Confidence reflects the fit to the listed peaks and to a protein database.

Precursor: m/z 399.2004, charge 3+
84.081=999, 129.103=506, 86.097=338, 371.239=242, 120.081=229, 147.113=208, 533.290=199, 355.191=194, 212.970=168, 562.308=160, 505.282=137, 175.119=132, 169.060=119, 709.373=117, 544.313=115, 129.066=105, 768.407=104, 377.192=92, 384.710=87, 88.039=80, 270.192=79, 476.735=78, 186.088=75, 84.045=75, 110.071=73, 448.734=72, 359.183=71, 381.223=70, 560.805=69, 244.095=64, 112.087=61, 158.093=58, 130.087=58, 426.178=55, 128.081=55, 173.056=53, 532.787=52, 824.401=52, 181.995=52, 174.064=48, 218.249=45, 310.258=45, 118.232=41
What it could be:
* KDGADFGKW[+15.9949]R | very likely, 90%
PTMs: oxidation on W9
Molecular formula: C53H78N16O16
Monoisotopic mass: 1194.5782 Da
Precursor mass error: +1.0 ppm
Matched intensity: 43%
Protein match: Fructose-bisphosphate aldolase B (ALDOB, Q3T0S5)
Residues: 140-149
Observed mass: 1194.579 Da
Stretches of unproven order: K1-D2, G3-A4
Ions assigned:
84.081	imm K-NH3
88.039	imm D
112.087	imm R-NH3
120.081	imm F
158.093	y1-NH3
175.119	y1
355.191	y5^2
359.183	y2-H2O
377.192	y2
476.735	y8^2
505.282	y3
562.308	y4
709.373	y5
824.401	y6

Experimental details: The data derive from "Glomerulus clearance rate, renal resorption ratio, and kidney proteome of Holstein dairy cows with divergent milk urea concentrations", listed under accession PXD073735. The sample was prepared from Bos taurus. Experimental condition: strain: German Holstein; material: kidney cortex and medulla; medium: total mixed ration, 15% crude protein. Proteolysis was carried out with trypsin. Measurements were performed with Q Exactive HF as the instrument.